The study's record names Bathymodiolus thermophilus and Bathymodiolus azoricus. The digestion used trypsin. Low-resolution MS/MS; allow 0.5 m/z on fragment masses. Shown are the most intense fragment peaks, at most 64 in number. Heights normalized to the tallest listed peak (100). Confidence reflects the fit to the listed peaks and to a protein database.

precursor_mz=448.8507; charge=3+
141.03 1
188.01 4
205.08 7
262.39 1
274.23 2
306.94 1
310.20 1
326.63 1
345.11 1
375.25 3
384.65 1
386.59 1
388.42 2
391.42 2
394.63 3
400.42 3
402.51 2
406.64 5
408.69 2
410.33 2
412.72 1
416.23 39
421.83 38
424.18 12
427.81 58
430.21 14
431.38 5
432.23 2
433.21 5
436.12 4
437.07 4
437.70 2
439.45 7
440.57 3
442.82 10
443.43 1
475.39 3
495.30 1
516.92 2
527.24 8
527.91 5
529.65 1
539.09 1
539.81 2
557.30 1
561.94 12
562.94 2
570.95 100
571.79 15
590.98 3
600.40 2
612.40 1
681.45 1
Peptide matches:
1. GM(+15.99)SM(+15.99)MYHAQEK - 0.50
2. GM(+15.99)SMM(+15.99)YHAQEK - 0.45
Localization is not certain.
What each peak is for the first candidate: y4 at 475.39 | y6++ at 388.42 | y9++ at 570.95 | y10+++ at 430.21 | y9-H2O++ at 561.94 | y10-H2O+++ at 424.18 | p-H2O+++ at 442.82